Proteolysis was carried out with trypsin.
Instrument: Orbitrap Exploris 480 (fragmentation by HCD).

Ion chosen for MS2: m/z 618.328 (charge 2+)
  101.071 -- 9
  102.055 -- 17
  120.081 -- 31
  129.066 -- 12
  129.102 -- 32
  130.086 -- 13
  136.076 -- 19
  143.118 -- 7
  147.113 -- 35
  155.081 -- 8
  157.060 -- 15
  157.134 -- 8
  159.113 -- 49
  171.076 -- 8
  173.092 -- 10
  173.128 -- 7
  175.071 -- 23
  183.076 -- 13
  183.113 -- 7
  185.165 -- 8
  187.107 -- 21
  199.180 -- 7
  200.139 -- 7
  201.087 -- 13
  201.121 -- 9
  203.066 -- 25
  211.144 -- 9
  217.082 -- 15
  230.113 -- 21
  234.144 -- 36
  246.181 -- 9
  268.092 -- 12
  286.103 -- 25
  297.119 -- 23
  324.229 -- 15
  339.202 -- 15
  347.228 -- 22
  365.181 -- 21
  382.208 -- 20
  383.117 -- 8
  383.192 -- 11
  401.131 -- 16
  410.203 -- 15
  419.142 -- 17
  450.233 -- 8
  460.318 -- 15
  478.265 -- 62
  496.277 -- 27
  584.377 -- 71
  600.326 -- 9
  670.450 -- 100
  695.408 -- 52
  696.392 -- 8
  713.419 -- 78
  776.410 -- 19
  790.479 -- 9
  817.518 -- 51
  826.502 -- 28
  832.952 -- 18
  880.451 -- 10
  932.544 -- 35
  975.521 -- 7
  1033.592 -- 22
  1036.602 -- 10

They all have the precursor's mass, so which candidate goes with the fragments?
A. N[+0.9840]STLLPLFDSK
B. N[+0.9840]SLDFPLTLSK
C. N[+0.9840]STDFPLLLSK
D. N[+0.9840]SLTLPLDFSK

Candidate C, N[+0.9840]STDFPLLLSK.

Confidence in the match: almost certain
Peak identities: 120.081 -> immonium F, 129.102 -> y1-18, 130.086 -> y1-17, 147.113 -> y1, 175.071 -> a2, 203.066 -> b2, 234.144 -> y2, 286.103 -> b3-18, 324.229 -> internal-PLL, 347.228 -> y3, 401.131 -> b4-18, 419.142 -> b4, 670.450 -> y6, 817.518 -> y7, 932.544 -> y8, 1033.592 -> y9